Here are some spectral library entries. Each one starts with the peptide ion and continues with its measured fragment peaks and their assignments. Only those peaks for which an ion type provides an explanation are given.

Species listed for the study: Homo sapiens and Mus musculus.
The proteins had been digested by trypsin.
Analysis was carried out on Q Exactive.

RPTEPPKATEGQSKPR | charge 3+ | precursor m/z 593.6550
<peaks>
- 157.108 = 1482 y1-H2O
- 175.119 = 1749 y1
- 226.156 = 1716 int PK
- 272.172 = 2004 y2
- 291.157 = 1810 b5++
- 323.208 = 1898 int PPK
- 400.267 = 883 y3
- 403.733 = 1040 b7++
- 430.244 = 3628 b8-H2O++
- 439.250 = 3134 b8++
- 451.738 = 1466 y8++
- 484.251 = 10000 b4
- 487.300 = 1534 y4
- 489.771 = 1099 b9++
- 581.306 = 3579 b5
- 587.655 = 3788 precursor-H2O+++
- 587.986 = 8429 precursor-NH3+++
- 615.358 = 1407 y5
- 648.358 = 2829 y12++
- 672.378 = 6191 y6
- 801.424 = 4475 y7
- 806.454 = 2391 b7
- 811.936 = 1015 y15++
- 902.470 = 6165 y8
- 973.508 = 4253 y9
</peaks>
How sure: confident

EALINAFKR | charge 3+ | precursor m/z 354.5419
<peaks>
- 84.045 = 932 imm(E-H2O)
- 84.081 = 446 imm(K-NH3)
- 86.097 = 10000 imm(L/I)
- 102.055 = 468 a1
- 120.081 = 809 imm(F)
- 158.092 = 373 y1-NH3
- 173.092 = 389 a2
- 175.119 = 909 y1
- 183.077 = 589 b2-H2O
- 186.087 = 225 int NA
- 199.180 = 1528 int LI-CO
- 227.175 = 312 int LI
- 228.134 = 375 int IN
- 261.163 = 322 y4++
- 287.848 = 218 y7+++
- 303.214 = 271 y2
- 309.671 = 551 y5-NH3++
- 318.184 = 1549 y5++
- 366.213 = 225 y6-NH3++
- 374.726 = 2231 y6++
- 431.269 = 488 y7++
- 450.282 = 829 y3
- 521.319 = 1122 y4
- 618.334 = 365 y5-NH3
- 635.362 = 2241 y5
- 748.445 = 297 y6
</peaks>
How sure: confident